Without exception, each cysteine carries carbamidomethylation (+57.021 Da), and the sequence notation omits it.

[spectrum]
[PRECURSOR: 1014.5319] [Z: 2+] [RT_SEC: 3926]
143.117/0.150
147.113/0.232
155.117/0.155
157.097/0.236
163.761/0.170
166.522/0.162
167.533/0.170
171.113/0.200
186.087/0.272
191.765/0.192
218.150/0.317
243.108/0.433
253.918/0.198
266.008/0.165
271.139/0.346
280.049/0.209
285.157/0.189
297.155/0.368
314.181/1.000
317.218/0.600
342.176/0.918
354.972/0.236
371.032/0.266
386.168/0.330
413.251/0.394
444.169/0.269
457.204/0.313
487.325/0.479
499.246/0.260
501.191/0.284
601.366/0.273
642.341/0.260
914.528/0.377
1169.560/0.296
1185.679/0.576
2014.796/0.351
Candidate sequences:
1. VAGGGVDDTAGTIEALNAVVAK	probable, 90%
Chemical formula: C86H146N24O32; Calculated mass: 2027.0535 Da; Precursor error: -2.1 ppm; Cleavages seen: 10 of 21; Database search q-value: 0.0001; Protein: protein disulfide-isomerase (MMYC01_203543, A0A175WBI8); Location: 255-276; Observed mass: 2027.049 Da; Stretches of unproven order: V1-A2, V6-A10, G11-I13, E14-L16, A18-V19
Annotated peaks: a2 (143.117), y1 (147.113), b2 (171.113), internal AGG (186.087), y2 (218.150), internal AGGG (243.108), internal GGGV (271.139), b4 (285.157), a5 (314.181), y3 (317.218), b5 (342.176), y5 (487.325), y6 (601.366), y9 (914.528), y12 (1185.679)

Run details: In terms of species, the sample is from Madurella mycetomatis. Sample conditions: strain: MM55; material: mycelia; treatment: iron limitation; time: 7 days; medium: iron-deplete yeast nitrogen base with glucose and glutamine, pH 6.5; extract: SDS lysate, FASP tryptic digest. The sample was digested using trypsin. Acquisition details: instrument Q Exactive, fragmentation HCD.